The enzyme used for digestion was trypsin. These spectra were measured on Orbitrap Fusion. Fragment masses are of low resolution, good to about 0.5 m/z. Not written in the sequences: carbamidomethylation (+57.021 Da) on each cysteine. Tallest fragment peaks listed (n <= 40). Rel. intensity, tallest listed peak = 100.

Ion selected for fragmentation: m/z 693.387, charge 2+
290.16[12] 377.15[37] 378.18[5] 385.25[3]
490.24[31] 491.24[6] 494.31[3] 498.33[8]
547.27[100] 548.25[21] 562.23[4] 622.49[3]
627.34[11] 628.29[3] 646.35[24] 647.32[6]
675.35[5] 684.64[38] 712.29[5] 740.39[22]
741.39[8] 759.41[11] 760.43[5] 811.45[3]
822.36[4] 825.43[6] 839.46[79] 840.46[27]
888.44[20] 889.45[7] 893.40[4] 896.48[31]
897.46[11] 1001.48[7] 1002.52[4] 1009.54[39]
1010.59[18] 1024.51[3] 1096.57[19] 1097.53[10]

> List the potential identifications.
AAELLELVGLSDR
Reliability: very strong

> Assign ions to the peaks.
290.16 (y2), 377.15 (y3), 378.18 (y3 13C), 385.25 (b4), 490.24 (y4), 491.24 (y4 13C), 498.33 (b5), 547.27 (y5), 548.25 (y5 13C), 622.49 (y11(2+)), 627.34 (b6), 646.35 (y6), 647.32 (y6 13C), 684.64 (p-H2O(2+)), 740.39 (b7), 759.41 (y7), 760.43 (y7 13C), 811.45 (a8), 839.46 (b8), 840.46 (b8 13C), 888.44 (y8), 889.45 (y8 13C), 896.48 (b9), 897.46 (b9 13C), 1001.48 (y9), 1002.52 (y9 13C), 1009.54 (b10), 1010.59 (b10 13C), 1096.57 (b11), 1097.53 (b11 13C)

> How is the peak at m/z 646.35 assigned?
Identity of m/z 646.35: y6 - the last 6 residues (VGLSDR), charge 1+.

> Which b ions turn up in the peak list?
b4, b5, b6, b7, b8, b9, b10 and b11.

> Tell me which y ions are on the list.
y2, y3, y4, y5, y6, y7, y8, y9 and y11.

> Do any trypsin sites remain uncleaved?
There are none.